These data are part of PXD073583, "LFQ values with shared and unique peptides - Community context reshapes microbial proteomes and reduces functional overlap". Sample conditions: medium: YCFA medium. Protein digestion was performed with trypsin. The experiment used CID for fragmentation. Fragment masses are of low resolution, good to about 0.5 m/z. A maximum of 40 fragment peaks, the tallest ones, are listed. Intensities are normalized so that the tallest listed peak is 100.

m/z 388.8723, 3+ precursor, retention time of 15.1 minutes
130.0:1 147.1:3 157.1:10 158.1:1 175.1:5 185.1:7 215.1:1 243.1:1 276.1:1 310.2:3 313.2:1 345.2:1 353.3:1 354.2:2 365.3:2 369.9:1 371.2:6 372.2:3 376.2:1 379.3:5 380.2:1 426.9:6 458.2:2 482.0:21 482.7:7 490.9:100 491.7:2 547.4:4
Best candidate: AIQNAYNKDK
Assignment confidence: confident
Modifications: none
Molecular formula: C50H81N15O17
Error: +1.4 ppm
Cleavages seen: 4 of 9
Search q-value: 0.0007
Organism: Butyrivibrio fibrisolvens
Order taken from the database: N4-D9
Ion assignments:
147.1 y1
426.9 y7++
490.9 y8++
547.4 y9++
185.1 b2
379.3 b7-H2O++
157.1 a2
482.0 y8-H2O++ or y8-NH3++